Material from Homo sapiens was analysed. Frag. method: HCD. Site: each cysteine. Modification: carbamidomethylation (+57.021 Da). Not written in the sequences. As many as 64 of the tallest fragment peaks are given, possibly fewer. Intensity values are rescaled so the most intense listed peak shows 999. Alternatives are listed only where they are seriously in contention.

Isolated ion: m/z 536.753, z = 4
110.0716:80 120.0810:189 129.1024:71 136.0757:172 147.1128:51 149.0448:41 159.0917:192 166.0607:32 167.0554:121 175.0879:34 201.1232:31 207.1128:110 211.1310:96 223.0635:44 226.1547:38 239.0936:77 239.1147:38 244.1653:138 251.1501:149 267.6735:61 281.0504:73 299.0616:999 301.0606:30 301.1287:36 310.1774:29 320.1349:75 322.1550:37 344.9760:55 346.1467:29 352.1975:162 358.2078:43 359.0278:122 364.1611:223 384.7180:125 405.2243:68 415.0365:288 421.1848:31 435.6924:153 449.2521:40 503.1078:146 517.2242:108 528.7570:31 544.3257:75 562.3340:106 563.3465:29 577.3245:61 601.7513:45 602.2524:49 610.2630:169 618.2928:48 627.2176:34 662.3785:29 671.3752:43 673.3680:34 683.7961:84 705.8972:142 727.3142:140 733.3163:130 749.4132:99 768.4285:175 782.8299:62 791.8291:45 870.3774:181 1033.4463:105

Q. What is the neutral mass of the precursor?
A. That works out to 2142.983 Da: (m/z − 1.00728) × 4.

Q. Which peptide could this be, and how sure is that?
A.
  IHTPLESFWYHDMENPK, 0.99

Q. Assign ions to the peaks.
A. 159.0917: imm W; 120.0810: imm F; 870.3774: y(7); 136.0757: imm Y; 610.2630: y(9)++; 352.1975: b(3); 435.6924: y(7)++; 251.1501: b(2); 727.3142: y(11)++; 244.1653: y(2); 733.3163: y(6); 517.2242: y(8)++; 562.3340: b(5); 1033.4463: y(8); 683.7961: y(10)++; 110.0716: imm H; 544.3257: b(5)-H2O; 129.1024: y(1)-H2O; 782.8299: y(12)-H2O++; 147.1128: y(1); 602.2524: y(9)-NH3++ isotope; 618.2928: y(5); 601.7513: y(9)-NH3++; 791.8291: y(12)++; 358.2078: y(3); 449.2521: b(4); 226.1547: y(2)-H2O; 239.1147: HT internal; 301.1287: YH internal; 673.3680: b(6)-H2O; 421.1848: SFW internal

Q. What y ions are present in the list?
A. y1, y2, y3, y5, y6, y7, y8, y9, y10, y11 and y12.

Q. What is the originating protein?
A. Biotinidase (BTD, P43251), residues 313 to 329.

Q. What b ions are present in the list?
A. b2, b3, b4 and b5.